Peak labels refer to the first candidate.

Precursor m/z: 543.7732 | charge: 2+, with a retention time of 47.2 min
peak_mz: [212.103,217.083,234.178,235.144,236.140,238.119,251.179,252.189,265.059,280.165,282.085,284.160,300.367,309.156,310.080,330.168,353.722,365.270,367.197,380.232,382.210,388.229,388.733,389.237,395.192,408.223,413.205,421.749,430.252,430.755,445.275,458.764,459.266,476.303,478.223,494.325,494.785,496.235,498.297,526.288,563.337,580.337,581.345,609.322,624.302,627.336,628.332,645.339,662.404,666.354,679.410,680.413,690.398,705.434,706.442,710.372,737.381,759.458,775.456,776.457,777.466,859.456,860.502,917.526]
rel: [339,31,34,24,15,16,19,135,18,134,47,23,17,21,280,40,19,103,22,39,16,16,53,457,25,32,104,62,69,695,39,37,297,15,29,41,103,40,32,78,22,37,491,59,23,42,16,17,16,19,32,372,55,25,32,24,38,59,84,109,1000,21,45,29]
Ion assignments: y(2) +TK[Label:2H(4)] = 252.189, y(3) +L = 365.270, y(5) +SE = 581.345, y(6) +V = 680.413, y(7) +P = 777.466, y(7)++ = 389.237, b(3) +AGT[Phospho] = 310.080, y(2)-H2O = 234.178, y(4)-H2O = 476.303, y(5)-H2O = 563.337, y(6)-H2O = 662.404, y(7)-H2O = 759.458, y(7)-H2O++ = 380.232, y(8)-H3PO4 = 860.502, y(8)-H3PO4++ = 430.755, y(9)-H3PO4 = 917.526, y(9)-H3PO4++ = 459.266, b(3)-H3PO4 = 212.103, b(4)-H3PO4 = 309.156, b(5)-H3PO4 = 408.223, b(7)-H3PO4 = 624.302, b(8)-H3PO4 = 737.381, a(3) = 282.085, p-H3PO4++ = 494.785, int SE = 217.083, int PVS = 284.160, int SEL = 330.168, int PVSE = 413.205, int PVSEL = 526.288, int PVSELT = 627.336
Best match: AGT[Phospho]PVSELTK[Label:2H(4)]
How sure: 99%
Mods: phosphorylation on T3 and a SILAC label on K10
Chemical formula: C43H72[2H]4N11O19P
Calculated monoisotopic mass: 1085.5308 Da
Precursor error: +1.0 ppm
Matched intensity: 80%
Cleavages seen: 5 of 9
Protein: NEDD4-binding protein 1 (N4BP1, O75113)
Position in protein: 240-249
Organism: Homo sapiens
Observed mass: 1085.532 Da

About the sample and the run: The sample is from Homo sapiens. Experimental condition: strain: Jurkat (CD22BBz CAR clone) co-incubated with NALM6; material: cells; time: 15 min co-incubation; extract: phosphopeptides (TiO2 and Fe-NTA enrichment); fraction: high pH fraction 6. The protease used was trypsin. The fragmentation method was HCD, and the measurements were made on Q Exactive HF-X.